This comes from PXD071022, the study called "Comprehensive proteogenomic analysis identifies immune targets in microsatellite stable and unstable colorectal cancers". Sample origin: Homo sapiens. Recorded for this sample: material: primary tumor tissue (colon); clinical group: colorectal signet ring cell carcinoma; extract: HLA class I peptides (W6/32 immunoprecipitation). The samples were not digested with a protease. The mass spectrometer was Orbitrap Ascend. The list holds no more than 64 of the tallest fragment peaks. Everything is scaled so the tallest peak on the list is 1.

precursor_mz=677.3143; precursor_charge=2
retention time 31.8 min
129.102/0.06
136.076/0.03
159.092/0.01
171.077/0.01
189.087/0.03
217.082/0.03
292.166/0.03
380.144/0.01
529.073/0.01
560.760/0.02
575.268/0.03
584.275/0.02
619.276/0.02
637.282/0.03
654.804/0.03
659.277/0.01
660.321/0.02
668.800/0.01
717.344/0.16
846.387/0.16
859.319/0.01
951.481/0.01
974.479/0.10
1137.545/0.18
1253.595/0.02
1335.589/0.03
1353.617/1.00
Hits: {"SEYKEGGQRNW": 0.99}
Modified residues: none | Molecular formula: C58H84N18O20 | Share of listed intensity explained: 88% | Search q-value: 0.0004 | Protein: Transmembrane protein 19 (TMEM19, Q96HH6) | Position in protein: 123-133 | Species: Homo sapiens | Observed mass: 1352.614 Da | Order taken from the database: S1-E2, G7-N10
Fragment assignments: 136.08 [immonium Y]; 159.09 [immonium W]; 189.09 [a2+]; 217.08 [b2+]; 380.14 [b3+]; 560.76 [y9-NH3++]; 575.27 [b10++]; 619.28 [b5-H2O+]; 637.28 [b5+]; 660.32 [y5+]; 668.80 [prec-NH3++]; 717.34 [y6+]; 846.39 [y7+]; 974.48 [y8+]; 1137.55 [y9+]; 1353.62 [prec+]